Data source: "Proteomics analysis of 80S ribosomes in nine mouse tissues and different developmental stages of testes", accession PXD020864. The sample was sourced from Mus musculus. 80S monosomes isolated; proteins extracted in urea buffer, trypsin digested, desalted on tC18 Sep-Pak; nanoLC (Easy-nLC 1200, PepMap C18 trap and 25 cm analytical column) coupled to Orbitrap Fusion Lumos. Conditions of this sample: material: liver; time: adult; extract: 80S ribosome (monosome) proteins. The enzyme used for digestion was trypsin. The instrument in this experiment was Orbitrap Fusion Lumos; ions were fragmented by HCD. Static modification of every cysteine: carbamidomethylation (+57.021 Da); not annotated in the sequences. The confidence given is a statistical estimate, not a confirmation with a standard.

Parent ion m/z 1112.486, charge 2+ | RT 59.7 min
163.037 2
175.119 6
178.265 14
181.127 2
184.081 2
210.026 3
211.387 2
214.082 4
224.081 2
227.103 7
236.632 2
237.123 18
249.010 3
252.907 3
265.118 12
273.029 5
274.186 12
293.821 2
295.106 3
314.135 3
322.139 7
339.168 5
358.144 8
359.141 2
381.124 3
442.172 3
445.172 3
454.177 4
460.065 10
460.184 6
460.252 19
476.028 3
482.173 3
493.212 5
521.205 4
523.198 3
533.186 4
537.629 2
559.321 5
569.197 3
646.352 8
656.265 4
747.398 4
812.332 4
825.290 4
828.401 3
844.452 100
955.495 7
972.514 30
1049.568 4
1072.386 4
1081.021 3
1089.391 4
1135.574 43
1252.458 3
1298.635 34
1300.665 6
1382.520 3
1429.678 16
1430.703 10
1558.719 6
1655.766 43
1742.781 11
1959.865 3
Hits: {"TYGCSPEMYYQPTSVGEVR": "high, 99%"}
Chemical formula: C96H142N24O33S2 | Monoisotopic mass: 2222.9613 Da | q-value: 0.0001 | Source protein: L-gulonolactone oxidase (Gulo, P58710) | Protein's organism: Mus musculus | Observed mass: 2222.957 Da | Order not fixed by the main ion series: T1-Y2, G16-E17
Labelled peaks: 175.119 y1 | 227.103 int(PE) | 237.123 a2 | 265.118 b2 | 274.186 y2 | 314.135 int(SPE) | 322.139 b3 | 358.144 int(PEM) | 381.124 int(YGC) | 445.172 int(SPEM) | 454.177 a4 | 460.252 y4 | 482.173 b4 | 521.205 int(PEMY) | 559.321 y5 | 569.197 b5 | 646.352 y6 | 747.398 y7 | 812.332 int(PEMYYQ) | 828.401 y14²⁺ | 844.452 y8 | 955.495 y9-NH3 | 972.514 y9 | 1089.391 b9 | 1135.574 y10 | 1252.458 b10 | 1298.635 y11 | 1429.678 y12 | 1558.719 y13 | 1655.766 y14 | 1742.781 y15 | 1959.865 y17